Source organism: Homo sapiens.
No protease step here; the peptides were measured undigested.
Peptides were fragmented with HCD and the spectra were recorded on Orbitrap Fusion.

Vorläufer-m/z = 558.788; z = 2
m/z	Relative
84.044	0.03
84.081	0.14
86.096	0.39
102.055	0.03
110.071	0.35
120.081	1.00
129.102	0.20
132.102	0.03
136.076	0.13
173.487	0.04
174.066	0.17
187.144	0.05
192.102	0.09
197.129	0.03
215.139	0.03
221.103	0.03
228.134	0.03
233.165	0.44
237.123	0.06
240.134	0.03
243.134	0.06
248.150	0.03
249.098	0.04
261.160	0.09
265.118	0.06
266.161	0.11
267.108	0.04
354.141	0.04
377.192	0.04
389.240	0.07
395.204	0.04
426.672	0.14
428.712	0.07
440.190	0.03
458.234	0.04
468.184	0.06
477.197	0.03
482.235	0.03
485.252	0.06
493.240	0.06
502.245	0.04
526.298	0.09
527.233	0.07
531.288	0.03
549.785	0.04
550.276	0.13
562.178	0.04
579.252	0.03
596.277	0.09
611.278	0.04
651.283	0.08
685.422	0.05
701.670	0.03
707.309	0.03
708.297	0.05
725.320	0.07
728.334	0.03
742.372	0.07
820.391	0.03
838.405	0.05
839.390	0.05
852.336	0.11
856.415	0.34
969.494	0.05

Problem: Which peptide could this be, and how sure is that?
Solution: {"FLNSEHKEI": "near certain, 99%"}

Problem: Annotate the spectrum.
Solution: imm. E-H2O at 84.044, imm. K-NH3 at 84.081, imm. L/I at 86.096, imm. E at 102.055, imm. H at 110.071, imm. F at 120.081, y1 at 132.102, internal-LN at 228.134, a2 at 233.165, y2-H2O at 243.134, internal-EH-H2O at 249.098, b2 at 261.160, internal-HK at 266.161, internal-EH at 267.108, internal-SEH at 354.141, internal-EHK-H2O at 377.192, y3 at 389.240, internal-EHK at 395.204, internal-NSEH at 468.184, internal-SEHK at 482.235, y8^2 at 485.252, b8^2 at 493.240, y4 at 526.298, parent-H2O^2 at 549.785, parent-NH3^2 at 550.276, b6 at 728.334, y6 at 742.372, y8 at 969.494

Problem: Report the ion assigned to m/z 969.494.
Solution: The ion observed at m/z 969.494 is y8. It represents the last 8 residues (LNSEHKEI), charge 1+.

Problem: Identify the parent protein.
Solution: Serine/threonine-protein kinase mTOR (MTOR, P42345), residues 610 to 618.